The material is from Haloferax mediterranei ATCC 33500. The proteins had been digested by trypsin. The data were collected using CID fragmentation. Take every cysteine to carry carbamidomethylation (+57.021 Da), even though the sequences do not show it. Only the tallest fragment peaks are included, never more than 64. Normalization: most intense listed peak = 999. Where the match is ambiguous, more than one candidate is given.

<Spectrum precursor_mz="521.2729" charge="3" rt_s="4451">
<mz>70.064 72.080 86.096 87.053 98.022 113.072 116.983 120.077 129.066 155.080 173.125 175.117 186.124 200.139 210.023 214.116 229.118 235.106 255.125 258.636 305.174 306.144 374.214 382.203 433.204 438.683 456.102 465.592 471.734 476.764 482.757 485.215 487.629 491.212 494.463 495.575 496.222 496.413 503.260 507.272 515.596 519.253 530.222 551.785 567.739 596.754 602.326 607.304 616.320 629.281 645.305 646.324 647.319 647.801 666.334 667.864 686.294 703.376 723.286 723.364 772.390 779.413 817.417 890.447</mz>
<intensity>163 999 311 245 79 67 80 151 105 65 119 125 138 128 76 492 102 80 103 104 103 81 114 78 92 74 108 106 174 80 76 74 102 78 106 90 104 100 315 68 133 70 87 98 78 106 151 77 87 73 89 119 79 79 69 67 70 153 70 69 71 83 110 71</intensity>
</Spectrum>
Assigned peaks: {"y1 +R": 175.117, "y3 +QA": 374.214, "y4 +E": 503.260, "y5 +V": 602.326, "y6 +T": 703.376, "y7 +N": 817.417, "b2 +VN": 214.116, "b6": 646.324, "y10-H2O²⁺": 551.785, "y12-NH3²⁺": 666.334, "y13-NH3²⁺": 723.364, "b6-NH3": 629.281, "a2": 186.124, "precursor-NH3³⁺": 515.596, "imm V": 72.080}
Best hit: VNVEGFVNTVEQAR [confident, 99%]
Modified residues: none
Chemical formula: C67H108N20O23
Mass error: +4.6 ppm
Intensity explained: 39%
Protein's organism: Haloferax mediterranei
Neutral mass: 1560.797 Da
Residues whose order the peaks leave open: V1-N2, V3-F6, Q12-A13